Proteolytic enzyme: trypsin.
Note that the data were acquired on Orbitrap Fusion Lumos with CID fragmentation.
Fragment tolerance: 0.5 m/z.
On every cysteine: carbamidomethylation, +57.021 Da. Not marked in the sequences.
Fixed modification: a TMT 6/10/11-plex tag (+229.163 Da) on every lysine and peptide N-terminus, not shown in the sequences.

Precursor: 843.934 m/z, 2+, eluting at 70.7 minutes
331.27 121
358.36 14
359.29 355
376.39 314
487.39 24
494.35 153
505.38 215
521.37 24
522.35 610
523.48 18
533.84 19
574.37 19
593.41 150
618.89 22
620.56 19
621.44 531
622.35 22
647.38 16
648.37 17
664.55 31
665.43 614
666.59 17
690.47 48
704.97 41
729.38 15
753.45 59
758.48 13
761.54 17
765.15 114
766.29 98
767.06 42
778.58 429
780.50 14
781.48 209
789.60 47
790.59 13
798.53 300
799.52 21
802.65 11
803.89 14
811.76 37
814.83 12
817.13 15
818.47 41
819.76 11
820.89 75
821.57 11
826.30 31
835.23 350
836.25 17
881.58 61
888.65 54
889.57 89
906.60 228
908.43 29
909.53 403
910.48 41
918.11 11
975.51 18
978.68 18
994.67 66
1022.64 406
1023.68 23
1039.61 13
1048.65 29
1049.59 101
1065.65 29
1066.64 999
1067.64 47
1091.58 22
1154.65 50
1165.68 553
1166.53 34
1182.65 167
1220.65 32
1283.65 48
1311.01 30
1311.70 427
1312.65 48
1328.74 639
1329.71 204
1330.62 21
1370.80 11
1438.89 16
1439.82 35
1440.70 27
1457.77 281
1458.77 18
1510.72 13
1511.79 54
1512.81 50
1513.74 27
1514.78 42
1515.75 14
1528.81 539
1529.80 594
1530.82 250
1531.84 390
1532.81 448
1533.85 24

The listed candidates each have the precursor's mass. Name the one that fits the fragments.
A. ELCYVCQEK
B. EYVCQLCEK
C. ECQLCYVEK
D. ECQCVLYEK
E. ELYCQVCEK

Answer: B
A count of matched b and y ions gives 7 for A, 18 for B, 9 for C, 10 for D and 9 for E.

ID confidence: 99%
Fragment matches:
y1: 376.39
y2: 505.38
y3: 665.43
y4: 778.58
y5: 906.60
y6: 1066.64
y7: 1165.68
y8: 1328.74
b1: 359.29
b2: 522.35
b3: 621.44
b4: 781.48
b5: 909.53
b6: 1022.64
b7: 1182.65
b8: 1311.70
y2-H2O: 487.39
y5-H2O: 888.65
y5-NH3: 889.57
y6-H2O: 1048.65
y6-NH3: 1049.59
a1: 331.27
a2: 494.35
a3: 593.41
a4: 753.45
a5: 881.58
a6: 994.67
a7: 1154.65
a8: 1283.65
precursor-H2O 2+: 835.23
b2 iso1: 523.48
b3 iso1: 622.35
y3 iso1: 666.59
b5 iso1: 910.48
b6 iso1: 1023.68
y6 iso1: 1067.64
y7 iso1: 1166.53
b8 iso1: 1312.65
y8 iso1: 1329.71